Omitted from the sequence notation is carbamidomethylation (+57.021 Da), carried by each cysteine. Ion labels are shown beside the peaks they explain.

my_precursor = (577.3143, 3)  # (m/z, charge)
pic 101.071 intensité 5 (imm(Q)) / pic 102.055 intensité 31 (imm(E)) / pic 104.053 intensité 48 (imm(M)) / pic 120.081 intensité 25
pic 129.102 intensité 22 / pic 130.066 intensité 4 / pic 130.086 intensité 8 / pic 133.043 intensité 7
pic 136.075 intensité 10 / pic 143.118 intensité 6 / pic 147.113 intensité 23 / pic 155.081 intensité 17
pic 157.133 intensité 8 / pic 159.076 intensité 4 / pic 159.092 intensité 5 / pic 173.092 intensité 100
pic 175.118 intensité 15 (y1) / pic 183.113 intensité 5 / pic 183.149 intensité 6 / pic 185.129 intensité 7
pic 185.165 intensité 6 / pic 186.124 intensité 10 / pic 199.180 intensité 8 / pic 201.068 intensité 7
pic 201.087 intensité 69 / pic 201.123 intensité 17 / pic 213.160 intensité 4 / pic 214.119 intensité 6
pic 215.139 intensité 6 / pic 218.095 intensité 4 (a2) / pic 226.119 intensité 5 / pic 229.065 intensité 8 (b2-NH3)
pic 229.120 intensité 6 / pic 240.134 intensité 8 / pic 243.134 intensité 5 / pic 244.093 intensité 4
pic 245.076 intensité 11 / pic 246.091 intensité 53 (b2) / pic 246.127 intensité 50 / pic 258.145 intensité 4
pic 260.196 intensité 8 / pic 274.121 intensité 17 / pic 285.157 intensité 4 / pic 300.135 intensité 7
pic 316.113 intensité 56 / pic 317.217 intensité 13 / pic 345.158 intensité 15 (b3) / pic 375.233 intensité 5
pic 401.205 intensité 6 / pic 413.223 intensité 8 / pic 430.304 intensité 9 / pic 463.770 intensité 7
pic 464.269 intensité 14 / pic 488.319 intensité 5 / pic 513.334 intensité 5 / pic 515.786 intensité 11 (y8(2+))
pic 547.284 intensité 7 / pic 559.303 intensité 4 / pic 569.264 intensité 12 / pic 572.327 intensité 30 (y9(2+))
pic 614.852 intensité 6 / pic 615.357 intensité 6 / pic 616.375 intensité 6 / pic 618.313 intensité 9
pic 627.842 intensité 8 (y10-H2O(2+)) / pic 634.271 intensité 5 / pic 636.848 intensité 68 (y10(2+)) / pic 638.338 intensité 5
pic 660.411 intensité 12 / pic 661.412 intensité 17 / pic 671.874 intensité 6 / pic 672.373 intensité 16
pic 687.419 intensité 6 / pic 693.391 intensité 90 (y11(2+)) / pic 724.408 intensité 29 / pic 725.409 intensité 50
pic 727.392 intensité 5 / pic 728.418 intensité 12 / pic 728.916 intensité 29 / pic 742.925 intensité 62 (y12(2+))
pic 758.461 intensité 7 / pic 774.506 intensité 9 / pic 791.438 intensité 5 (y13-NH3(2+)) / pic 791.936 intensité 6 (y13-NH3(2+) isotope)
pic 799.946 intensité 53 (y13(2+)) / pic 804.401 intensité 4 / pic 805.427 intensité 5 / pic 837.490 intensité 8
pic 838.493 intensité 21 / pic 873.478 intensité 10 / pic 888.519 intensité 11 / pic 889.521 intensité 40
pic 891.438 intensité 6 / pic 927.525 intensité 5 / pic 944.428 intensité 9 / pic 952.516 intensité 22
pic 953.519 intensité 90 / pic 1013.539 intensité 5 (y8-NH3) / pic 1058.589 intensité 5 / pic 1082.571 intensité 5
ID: MNVLELSEQEIIRR
Confidence: 99%
PTMs: none; Theoretical neutral mass: 1728.9193 Da; Precursor mass error: +1.0 ppm; Bonds covered: 7 of 13; Source protein: Lysine--tRNA ligase (lysS, A0A139KNT0); Residues: 5-18; Measured neutral mass: 1728.921 Da
Another precursor seems to contribute: AEDLFM[Oxidation]LGIK [z=2] - y1 at 147.113; b2 at 201.087; y2 at 260.196; b3 at 316.113; y3 at 317.217; y4 at 430.304; y6 at 724.408; y7 at 837.490; y8 at 952.516

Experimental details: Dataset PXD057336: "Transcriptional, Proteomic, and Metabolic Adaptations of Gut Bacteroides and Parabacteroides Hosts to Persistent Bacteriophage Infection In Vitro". Peptides were generated by digestion with trypsin. The peptide ions were fragmented by HCD; the mass spectrometer was Orbitrap Exploris 480.